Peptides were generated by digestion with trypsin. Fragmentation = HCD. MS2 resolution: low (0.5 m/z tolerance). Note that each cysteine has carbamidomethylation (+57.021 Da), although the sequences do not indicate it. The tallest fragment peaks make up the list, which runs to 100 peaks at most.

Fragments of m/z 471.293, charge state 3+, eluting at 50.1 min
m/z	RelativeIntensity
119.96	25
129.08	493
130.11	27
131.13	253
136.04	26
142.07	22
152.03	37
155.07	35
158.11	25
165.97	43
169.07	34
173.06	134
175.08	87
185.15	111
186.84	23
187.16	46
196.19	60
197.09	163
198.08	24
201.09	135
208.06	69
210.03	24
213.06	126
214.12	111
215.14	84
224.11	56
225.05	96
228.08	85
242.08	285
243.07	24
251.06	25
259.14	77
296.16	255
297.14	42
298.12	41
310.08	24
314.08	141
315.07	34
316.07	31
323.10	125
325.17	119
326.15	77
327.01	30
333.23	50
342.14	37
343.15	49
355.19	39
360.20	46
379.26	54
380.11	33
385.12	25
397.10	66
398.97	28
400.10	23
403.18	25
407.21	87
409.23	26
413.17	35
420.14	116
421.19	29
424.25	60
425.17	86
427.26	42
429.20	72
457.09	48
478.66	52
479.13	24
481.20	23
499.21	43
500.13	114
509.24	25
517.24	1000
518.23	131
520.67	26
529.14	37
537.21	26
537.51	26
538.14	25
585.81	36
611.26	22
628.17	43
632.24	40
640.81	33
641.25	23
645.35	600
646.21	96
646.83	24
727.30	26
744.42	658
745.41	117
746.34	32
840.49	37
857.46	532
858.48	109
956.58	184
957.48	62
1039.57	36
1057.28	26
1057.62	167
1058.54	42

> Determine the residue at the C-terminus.
The residue is arginine (R).

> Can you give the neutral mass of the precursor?
1410.857 Da, i.e. (m/z − 1.00728) × 3.

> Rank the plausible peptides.
IQLTVLVKPSGTR
Confidence: confident, 99%
Alternatives: none close

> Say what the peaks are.
175.08: y1; 224.11: b2-H2O; 225.05: b2-NH3; 242.08: b2; 323.10: y6(2+); 333.23: y3; 355.19: b3; 403.18: y4-NH3; 420.14: y4; 421.19: y4 iso1; 429.20: y8(2+); 499.21: y5-H2O; 500.13: y5-NH3; 517.24: y5; 518.23: y5 iso1; 585.81: y11(2+); 645.35: y6; 646.21: y6 iso1; 744.42: y7; 745.41: y7 iso1; 857.46: y8; 858.48: y8 iso1; 956.58: y9; 957.48: y9 iso1; 1057.62: y10; 1058.54: y10 iso1

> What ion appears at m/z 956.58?
What appears at m/z 956.58 is y9, namely the last 9 residues (VLVKPSGTR), charge 1+.